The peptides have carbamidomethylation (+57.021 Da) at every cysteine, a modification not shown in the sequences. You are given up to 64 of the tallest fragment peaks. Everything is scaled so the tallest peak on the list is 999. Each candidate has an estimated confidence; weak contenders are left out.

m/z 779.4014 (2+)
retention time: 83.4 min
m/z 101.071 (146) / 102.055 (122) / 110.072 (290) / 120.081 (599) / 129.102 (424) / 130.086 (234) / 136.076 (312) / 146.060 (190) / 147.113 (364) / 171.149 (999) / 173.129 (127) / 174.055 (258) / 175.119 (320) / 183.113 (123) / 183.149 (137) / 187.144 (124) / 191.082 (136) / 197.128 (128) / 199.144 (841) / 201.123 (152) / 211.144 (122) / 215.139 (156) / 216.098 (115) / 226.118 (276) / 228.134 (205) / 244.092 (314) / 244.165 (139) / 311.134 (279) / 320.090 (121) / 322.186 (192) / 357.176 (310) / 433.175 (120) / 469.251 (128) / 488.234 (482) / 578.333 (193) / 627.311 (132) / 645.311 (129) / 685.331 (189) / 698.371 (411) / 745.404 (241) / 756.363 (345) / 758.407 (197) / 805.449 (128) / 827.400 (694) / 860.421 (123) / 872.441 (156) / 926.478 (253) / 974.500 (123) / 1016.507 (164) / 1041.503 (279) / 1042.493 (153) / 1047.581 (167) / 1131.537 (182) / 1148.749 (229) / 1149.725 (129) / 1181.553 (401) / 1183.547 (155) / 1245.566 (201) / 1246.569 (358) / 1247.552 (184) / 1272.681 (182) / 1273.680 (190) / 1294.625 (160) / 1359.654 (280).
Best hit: VVLDDK(fo)DYFLFR
Est. probability: 90%
Intensity explained: 32%
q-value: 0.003
From protein: 10 kDa heat shock protein, mitochondrial (HSPE1, P61604)
Location: 81-92
Species: Homo sapiens
Neutral mass: 1556.788 Da
Order not fixed by the main ion series: Y8-L10
Peak annotations: 120.081 imm. F, 136.076 imm. Y, 171.149 a(2), 175.119 y(1), 199.144 b(2), 322.186 y(2), 698.371 b(6), 745.404 y(5), 860.421 y(6), 1016.507 y(7), 1131.537 y(8), 1246.569 y(9), 1359.654 y(10)

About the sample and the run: Taxonomy: Homo sapiens. Recorded for this sample: strain: VCaP; material: prostate cancer cell line. Cleaved with trypsin. Fragmentation by HCD; spectra measured on Q Exactive Plus.